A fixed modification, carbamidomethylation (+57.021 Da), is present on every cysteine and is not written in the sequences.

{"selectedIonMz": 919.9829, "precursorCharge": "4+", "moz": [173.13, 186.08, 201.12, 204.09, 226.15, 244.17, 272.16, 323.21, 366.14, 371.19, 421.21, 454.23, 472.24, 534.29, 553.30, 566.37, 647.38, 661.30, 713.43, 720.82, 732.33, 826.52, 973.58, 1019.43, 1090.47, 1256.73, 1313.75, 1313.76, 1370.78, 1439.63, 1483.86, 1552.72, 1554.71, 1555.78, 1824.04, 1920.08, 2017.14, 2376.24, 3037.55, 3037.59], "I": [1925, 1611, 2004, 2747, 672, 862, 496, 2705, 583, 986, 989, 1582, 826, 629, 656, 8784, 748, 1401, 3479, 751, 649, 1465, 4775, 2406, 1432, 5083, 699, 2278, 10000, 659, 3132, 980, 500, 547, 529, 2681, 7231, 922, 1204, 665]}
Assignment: VDK(+27.99)TVAPSTCSKPTCPPPELLGGPSVFIFPPKPK
Probability: 40%
Not ruled out: another sequence or form (60%)
Neutral mass: 3675.902 Da
What each peak is:
  173.13 internal TV-CO
  201.12 internal TV
  226.15 y2-H2O
  244.17 y2
  272.16 internal TVA
  323.21 internal PPK
  371.19 b3
  421.21 internal PPPE
  454.23 b4-H2O
  472.24 b4
  534.29 internal PPPEL
  553.30 b5-H2O
  566.37 y5
  647.38 internal PPPELL
  661.30 internal PSTCSK
  713.43 y6
  826.52 y7
  973.58 y8
  1256.73 y11
  1313.76 y12
  1370.78 y13
  1483.86 y14
  1920.08 y18
  2017.14 y19

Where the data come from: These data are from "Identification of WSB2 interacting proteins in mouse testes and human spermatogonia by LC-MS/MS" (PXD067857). Species listed for the study: Homo sapiens and Mus musculus. Sample details: material: spermatogonia cell line lysate; treatment: anti-WSB2 pull-down. The protease here was trypsin. The data come from Orbitrap Fusion Lumos. Note that fragments of known charge are reported as if singly charged.